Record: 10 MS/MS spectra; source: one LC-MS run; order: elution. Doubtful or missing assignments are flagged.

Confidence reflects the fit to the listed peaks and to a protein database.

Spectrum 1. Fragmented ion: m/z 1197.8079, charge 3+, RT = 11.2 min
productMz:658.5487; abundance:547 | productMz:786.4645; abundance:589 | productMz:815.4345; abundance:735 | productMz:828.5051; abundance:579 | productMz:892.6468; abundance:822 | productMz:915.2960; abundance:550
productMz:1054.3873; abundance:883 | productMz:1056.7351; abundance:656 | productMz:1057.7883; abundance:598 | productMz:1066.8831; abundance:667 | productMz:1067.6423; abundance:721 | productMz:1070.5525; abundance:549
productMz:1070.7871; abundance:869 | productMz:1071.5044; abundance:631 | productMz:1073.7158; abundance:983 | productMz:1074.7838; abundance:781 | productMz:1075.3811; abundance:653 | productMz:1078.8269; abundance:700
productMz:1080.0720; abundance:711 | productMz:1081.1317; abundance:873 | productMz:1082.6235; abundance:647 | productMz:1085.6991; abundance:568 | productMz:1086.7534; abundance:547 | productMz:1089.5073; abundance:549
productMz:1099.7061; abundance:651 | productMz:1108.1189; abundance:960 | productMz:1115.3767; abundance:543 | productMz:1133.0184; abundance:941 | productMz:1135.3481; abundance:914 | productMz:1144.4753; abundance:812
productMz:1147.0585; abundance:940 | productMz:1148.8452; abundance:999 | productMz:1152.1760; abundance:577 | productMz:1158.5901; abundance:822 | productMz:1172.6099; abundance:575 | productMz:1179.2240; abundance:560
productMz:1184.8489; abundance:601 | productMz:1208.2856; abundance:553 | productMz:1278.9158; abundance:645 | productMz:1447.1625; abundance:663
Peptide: none found

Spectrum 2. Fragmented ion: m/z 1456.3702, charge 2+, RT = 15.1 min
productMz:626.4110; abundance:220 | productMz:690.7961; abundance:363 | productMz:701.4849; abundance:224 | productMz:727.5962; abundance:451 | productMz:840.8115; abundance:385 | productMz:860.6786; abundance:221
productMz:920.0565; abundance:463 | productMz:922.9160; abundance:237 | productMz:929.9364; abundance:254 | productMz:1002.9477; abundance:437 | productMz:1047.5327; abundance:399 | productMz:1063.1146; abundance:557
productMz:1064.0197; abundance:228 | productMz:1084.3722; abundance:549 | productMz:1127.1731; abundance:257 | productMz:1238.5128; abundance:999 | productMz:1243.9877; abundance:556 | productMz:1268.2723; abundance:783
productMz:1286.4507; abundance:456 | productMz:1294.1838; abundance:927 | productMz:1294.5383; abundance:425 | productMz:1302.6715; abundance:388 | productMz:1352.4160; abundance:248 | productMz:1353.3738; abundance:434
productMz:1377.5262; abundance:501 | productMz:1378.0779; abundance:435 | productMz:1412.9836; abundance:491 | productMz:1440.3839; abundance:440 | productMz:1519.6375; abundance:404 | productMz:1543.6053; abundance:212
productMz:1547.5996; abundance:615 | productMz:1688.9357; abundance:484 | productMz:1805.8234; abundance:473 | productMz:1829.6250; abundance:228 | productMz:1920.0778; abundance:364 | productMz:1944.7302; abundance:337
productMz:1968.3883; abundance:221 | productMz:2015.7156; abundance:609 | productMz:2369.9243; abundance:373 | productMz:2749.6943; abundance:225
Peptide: no confident match

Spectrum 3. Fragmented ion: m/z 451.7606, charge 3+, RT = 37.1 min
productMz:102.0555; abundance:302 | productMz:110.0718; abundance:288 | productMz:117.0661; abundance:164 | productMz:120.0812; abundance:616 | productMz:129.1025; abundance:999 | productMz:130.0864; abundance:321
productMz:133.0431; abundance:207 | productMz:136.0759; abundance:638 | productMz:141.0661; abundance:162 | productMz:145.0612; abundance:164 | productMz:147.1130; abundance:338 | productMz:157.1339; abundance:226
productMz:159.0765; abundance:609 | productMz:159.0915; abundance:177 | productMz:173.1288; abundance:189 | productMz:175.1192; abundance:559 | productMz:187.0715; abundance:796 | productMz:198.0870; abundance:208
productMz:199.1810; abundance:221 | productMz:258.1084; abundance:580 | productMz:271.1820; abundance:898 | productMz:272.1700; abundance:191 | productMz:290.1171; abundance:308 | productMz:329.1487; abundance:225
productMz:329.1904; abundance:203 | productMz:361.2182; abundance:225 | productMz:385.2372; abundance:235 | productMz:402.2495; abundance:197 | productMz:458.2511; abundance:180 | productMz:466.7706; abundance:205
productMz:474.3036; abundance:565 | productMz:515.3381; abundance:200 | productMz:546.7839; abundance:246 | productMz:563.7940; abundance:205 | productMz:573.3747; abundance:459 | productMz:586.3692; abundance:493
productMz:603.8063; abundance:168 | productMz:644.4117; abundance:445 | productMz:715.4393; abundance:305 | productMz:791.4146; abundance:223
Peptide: not identified

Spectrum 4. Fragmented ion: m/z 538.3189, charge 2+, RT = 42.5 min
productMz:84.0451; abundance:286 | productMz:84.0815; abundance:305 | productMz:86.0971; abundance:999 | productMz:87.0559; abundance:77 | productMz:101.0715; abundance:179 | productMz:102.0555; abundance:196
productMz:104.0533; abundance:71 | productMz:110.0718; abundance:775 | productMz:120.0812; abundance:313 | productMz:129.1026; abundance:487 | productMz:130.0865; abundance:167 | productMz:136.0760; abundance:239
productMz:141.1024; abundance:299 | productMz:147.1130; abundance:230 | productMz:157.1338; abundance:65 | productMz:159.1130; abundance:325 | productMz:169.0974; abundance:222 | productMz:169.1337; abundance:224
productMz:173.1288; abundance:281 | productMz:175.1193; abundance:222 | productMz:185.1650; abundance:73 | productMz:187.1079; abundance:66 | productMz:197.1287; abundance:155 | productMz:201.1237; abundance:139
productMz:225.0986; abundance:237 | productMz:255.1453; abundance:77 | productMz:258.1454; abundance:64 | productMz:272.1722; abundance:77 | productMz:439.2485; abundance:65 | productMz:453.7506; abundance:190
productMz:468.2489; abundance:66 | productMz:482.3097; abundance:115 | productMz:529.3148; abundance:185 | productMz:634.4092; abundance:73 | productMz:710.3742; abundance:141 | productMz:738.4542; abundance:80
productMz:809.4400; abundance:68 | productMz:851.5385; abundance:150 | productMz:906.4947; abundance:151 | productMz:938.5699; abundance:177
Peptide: no reliable match

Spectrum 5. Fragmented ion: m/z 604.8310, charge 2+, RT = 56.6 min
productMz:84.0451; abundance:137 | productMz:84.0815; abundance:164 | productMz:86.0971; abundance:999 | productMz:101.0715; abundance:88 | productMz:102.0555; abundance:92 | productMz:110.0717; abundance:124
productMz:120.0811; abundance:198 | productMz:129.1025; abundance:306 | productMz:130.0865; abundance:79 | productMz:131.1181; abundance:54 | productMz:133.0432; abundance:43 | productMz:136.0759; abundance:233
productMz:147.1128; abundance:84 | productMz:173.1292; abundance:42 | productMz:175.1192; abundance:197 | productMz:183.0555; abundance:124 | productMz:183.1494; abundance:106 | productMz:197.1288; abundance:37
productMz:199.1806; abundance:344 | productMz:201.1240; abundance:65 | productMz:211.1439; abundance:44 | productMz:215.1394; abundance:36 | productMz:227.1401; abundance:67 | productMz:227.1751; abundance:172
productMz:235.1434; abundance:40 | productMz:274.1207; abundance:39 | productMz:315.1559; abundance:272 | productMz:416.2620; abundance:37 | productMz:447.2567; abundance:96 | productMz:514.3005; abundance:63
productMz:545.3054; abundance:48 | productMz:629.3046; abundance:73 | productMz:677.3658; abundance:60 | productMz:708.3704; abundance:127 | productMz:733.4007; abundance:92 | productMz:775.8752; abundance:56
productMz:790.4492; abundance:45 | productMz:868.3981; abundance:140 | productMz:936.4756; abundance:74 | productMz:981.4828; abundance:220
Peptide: unknown

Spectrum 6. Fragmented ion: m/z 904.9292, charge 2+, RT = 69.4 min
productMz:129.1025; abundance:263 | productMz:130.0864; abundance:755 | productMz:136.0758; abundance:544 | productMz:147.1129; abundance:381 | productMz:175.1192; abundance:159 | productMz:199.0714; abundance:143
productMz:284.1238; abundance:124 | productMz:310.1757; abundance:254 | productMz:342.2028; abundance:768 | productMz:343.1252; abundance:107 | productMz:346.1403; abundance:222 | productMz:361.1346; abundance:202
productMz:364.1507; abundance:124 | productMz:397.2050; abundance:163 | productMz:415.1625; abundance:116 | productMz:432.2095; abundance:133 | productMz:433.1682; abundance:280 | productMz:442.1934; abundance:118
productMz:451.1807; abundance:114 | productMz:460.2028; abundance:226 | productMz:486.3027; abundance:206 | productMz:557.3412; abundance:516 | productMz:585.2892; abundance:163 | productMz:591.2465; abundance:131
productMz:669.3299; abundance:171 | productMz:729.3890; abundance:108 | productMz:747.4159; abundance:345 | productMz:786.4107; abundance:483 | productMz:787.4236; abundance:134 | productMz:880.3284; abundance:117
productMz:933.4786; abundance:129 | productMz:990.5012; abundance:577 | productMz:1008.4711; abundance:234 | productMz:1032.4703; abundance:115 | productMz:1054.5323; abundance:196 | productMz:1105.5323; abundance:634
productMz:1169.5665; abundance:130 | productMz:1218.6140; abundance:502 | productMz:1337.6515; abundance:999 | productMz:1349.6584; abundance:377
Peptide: unknown

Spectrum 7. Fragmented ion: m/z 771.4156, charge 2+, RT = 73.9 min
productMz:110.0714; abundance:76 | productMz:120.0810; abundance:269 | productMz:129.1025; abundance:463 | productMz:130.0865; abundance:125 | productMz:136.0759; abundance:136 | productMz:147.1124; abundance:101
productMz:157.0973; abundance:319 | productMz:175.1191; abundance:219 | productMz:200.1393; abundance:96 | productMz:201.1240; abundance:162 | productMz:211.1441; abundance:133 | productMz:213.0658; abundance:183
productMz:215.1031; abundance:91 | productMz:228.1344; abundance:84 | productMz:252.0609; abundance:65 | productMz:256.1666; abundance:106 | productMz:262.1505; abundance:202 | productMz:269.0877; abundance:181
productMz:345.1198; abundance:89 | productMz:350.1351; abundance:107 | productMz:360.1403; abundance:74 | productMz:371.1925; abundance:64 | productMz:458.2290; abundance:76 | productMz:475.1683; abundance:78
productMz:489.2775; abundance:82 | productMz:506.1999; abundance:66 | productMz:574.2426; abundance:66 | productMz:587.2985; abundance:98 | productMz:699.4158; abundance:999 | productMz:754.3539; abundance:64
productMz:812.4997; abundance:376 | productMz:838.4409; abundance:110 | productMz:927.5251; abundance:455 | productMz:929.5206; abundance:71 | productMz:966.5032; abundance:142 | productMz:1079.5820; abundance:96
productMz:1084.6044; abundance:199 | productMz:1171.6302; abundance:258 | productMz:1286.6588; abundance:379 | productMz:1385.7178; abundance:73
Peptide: none found

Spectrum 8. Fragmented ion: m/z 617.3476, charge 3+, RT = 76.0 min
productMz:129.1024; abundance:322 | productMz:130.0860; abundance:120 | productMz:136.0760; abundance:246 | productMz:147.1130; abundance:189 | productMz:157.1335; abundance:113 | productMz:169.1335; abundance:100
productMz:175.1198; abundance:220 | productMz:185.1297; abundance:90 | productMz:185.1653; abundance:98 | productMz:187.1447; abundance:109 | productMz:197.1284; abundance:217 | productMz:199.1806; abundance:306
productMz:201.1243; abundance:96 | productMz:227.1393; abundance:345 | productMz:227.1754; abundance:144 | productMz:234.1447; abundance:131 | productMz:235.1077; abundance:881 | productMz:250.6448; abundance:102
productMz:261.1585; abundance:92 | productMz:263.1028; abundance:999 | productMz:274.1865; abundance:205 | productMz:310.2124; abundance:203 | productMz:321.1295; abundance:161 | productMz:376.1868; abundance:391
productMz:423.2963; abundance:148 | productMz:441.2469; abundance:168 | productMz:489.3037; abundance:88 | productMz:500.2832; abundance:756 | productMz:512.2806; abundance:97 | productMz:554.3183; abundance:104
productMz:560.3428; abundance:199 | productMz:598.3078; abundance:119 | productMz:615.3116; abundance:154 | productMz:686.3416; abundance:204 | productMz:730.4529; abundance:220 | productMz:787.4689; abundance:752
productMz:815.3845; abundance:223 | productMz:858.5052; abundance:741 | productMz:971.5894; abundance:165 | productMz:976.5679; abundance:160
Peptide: unassigned

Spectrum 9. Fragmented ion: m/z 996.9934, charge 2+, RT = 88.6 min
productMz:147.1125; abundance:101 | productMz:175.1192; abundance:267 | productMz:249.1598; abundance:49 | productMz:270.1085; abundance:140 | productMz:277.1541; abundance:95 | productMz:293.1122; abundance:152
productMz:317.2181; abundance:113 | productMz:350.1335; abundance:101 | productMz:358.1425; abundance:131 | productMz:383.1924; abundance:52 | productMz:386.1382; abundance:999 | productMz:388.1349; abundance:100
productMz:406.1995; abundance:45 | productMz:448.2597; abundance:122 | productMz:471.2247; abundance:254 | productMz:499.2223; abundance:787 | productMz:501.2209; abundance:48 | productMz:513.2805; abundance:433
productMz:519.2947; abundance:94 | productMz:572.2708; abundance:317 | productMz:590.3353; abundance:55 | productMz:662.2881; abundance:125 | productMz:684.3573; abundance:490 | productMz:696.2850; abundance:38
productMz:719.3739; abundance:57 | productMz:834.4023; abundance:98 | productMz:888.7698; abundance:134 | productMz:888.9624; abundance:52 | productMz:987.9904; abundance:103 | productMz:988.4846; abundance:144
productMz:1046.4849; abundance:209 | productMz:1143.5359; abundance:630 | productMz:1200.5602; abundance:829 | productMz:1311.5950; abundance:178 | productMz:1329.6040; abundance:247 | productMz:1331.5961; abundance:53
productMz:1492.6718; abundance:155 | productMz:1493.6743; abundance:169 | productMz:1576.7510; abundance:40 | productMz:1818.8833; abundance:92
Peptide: not identified

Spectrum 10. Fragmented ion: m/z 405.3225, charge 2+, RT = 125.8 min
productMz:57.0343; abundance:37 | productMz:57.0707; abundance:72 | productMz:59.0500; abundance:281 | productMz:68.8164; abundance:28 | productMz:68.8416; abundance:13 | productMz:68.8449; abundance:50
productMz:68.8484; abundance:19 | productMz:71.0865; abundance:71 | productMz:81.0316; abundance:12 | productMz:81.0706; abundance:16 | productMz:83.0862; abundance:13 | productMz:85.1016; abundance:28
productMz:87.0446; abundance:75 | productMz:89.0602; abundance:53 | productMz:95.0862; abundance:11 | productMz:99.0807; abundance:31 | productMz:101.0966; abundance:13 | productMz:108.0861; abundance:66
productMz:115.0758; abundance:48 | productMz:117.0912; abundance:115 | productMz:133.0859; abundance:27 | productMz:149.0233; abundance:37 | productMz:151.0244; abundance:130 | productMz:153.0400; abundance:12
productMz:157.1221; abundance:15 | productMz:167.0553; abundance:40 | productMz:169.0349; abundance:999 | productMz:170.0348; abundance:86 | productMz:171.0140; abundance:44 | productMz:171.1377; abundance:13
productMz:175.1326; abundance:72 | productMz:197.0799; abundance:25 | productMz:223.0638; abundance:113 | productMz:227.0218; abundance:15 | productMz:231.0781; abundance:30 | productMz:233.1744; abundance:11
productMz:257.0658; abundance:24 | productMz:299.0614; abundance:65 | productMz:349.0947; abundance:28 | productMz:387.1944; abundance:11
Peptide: unassigned

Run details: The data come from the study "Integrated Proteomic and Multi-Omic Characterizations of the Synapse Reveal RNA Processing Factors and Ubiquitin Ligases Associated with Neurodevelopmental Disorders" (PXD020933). Organisms in this study: Homo sapiens and Mus musculus. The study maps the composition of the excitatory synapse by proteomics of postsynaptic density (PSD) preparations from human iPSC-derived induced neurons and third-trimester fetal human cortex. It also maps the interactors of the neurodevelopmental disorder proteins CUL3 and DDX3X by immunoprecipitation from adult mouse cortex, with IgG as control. Experimental condition: strain: hiPSC-derived induced neurons; material: induced neurons; time: 3 weeks; extract: postsynaptic density fraction. Cleaved with trypsin. Instrument: Q Exactive, HCD.